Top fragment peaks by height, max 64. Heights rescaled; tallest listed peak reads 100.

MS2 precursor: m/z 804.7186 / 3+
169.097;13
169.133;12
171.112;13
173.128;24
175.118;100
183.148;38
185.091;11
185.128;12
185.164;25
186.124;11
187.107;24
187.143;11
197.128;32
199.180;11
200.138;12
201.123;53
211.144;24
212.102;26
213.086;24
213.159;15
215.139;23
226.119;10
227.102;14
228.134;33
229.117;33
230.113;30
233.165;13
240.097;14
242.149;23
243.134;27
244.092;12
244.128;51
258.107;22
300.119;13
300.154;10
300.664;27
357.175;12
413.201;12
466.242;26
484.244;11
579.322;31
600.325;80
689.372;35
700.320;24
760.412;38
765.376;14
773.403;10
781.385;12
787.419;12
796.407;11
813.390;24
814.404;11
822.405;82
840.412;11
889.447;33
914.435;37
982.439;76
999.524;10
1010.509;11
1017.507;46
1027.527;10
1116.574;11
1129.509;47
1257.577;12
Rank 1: VGPNFGNLDLQQFC[Carbamidomethyl]GGEIYQR
Certainty: 99%
Modified residues: carbamidomethylation on C14
Monoisotopic mass: 2411.1328 Da
Error: +0.5 ppm
Matched intensity: 32%
Bond coverage: 10 of 20
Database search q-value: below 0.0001
From protein: Uncharacterized protein (PTTT1_LOCUS4324, A0A8J9WZW6)
Organism: Phaeodactylum tricornutum
Order not fixed by the main ion series: V1-D9, G16-E17, Y19-Q20
Annotated peaks: y1 at 175.118; y3 at 466.242; y4 at 579.322; y6 at 765.376; y7 at 822.405; y8 at 982.439; y9 at 1129.509; y10 at 1257.577; b9 at 914.435; b10 at 1027.527; b8-H2O at 781.385; b10-NH3 at 1010.509; a10 at 999.524; int GGE at 244.092; int GEI at 300.154; int DLQ at 357.175

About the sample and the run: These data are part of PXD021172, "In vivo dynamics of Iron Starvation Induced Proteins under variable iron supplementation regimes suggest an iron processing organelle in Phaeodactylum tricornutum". Organism: Phaeodactylum tricornutum. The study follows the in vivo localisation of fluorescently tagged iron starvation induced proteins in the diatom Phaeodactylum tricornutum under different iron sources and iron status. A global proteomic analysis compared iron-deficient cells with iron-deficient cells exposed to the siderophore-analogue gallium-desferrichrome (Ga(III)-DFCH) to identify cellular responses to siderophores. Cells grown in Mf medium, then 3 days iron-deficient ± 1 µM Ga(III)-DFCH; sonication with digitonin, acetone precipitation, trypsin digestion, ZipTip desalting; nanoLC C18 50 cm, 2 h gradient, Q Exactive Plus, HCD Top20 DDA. Sample conditions: material: cells. The digesting enzyme was trypsin. These spectra were measured on Q Exactive Plus.